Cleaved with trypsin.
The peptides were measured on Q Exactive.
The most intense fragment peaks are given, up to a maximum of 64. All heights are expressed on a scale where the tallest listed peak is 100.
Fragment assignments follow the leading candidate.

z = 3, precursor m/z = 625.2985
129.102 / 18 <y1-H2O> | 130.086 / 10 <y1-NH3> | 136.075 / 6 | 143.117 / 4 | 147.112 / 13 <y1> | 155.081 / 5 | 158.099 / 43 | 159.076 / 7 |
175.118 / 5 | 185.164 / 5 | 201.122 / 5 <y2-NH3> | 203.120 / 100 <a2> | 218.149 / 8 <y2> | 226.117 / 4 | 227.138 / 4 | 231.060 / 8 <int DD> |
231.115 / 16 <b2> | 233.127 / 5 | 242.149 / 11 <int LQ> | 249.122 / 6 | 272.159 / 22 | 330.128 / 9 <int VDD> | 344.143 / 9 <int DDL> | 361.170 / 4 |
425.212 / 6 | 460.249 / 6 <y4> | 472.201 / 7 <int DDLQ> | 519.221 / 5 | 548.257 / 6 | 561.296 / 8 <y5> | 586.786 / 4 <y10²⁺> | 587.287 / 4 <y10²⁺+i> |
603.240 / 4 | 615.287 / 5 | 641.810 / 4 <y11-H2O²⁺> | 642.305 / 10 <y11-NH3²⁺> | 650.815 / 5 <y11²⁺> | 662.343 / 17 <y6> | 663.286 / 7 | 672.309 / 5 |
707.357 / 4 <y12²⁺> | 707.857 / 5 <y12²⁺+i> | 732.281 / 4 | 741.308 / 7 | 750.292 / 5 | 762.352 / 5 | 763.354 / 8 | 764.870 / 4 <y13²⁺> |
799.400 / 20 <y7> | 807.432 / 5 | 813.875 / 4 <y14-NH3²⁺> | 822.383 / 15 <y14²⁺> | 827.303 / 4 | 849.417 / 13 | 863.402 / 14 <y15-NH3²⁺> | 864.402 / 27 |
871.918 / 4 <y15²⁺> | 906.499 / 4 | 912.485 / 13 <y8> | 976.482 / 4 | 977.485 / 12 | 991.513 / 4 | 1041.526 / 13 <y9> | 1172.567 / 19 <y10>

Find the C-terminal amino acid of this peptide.
Lysine, symbol K.

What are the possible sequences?
MVDDLQMELHTTNQAK (almost certain, 99%)
Apparently also in the isolation window: TGLITVDQMNR (2+), giving 159.076 -> b2, 175.118 -> y1, 272.159 -> b3, 548.257 -> y4, 663.286 -> y5, 762.352 -> y6, 976.482 -> y8